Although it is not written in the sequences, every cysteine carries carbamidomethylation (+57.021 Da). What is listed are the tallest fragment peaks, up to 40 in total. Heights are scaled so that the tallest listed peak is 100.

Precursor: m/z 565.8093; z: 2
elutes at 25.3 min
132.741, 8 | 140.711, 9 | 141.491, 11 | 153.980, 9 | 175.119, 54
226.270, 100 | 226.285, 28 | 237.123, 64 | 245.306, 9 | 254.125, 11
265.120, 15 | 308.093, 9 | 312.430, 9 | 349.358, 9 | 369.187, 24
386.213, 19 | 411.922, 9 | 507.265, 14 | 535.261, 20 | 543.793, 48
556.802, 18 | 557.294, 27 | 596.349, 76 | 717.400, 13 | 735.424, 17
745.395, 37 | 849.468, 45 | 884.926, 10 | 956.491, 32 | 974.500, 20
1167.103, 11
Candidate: TYNRPLPNR
How sure: fairly confident
Mods: none
Precursor mass error: +4.2 ppm
Intensity explained: 61%
Bond coverage: 4 of 8
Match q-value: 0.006
Measured neutral mass: 1129.604 Da
Residues whose order the peaks leave open: T1-Y2, N3-R4, P5-L6, P7-N8
Labelled peaks:
mz,ion
175.119,y1 +R
386.213,y3 +PN
596.349,y5 +PL
265.120,b2 +TY
535.261,b4 +NR
745.395,b6 +PL
956.491,b8 +PN
369.187,y3-NH3
735.424,y6-NH3
849.468,y7-NH3
237.123,a2
507.265,a4
717.400,a6
556.802,precursor-H2O^2+
557.294,precursor-NH3^2+

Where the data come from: Species listed for the study: Synechocystis sp. PCC 6803 and Chlamydomonas reinhardtii. Conditions of this sample: extract: co-immunoprecipitation eluate, in-gel trypsin digest. Digestion: trypsin. Fragmentation technique: HCD.